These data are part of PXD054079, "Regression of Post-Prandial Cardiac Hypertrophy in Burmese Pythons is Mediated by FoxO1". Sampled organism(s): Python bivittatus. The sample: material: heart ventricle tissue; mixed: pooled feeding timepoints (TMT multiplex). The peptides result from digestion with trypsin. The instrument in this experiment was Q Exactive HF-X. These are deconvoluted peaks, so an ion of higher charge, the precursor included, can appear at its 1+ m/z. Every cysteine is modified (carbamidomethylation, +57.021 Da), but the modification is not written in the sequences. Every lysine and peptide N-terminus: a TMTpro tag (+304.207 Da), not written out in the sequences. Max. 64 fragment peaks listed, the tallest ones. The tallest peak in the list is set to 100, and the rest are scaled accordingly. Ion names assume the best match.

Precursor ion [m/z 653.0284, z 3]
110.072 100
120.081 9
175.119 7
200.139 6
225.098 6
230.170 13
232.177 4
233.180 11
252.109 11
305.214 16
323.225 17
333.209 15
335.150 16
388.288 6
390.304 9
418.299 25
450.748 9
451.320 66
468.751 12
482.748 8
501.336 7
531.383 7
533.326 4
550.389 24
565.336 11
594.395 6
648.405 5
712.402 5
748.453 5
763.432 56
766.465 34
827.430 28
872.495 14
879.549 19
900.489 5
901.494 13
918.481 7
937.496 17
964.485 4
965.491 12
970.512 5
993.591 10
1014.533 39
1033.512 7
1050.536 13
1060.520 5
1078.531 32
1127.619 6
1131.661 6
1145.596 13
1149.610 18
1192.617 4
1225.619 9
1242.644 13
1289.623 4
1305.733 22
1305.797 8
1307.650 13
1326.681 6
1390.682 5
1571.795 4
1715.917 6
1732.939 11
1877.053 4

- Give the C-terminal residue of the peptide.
  K = lysine.

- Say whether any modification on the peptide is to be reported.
  Yes, the peptide has oxidation on M2.

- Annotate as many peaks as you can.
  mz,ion
451.32,y(1)+
550.39,y(2)+
766.47,y(4)+
879.55,y(5)+
993.59,y(6)+
418.30,b(1)+
565.34,b(2)+
712.40,b(3)+
827.43,b(4)+
964.49,b(5)+
482.75,b(5)++
1078.53,b(6)+
748.45,y(4)-H2O+
501.34,b(2)-CH4SO+
648.41,b(3)-CH4SO+
763.43,b(4)-CH4SO+
900.49,b(5)-CH4SO+
1014.53,b(6)-CH4SO+
1060.52,b(6)-H2O+
1127.62,b(7)-CH4SO+
1242.64,b(8)-CH4SO+
1289.62,b(8)-NH3+
390.30,a(1)+
1050.54,a(6)+
252.11,internal HN
110.07,imm. H
120.08,imm. F
305.21,cleaved tag

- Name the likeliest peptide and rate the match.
  LM(+15.99)FDHNLDTVK
Confidence: 99%
Close rivals: -

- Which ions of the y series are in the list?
  y1, y2, y4, y5 and y6.

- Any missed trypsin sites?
  No missed cleavages.

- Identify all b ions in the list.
  b1, b2, b3, b4, b5 and b6.

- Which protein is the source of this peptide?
  Apolipoprotein E (APOE, A0A9F3VZV2), residues 128 to 138.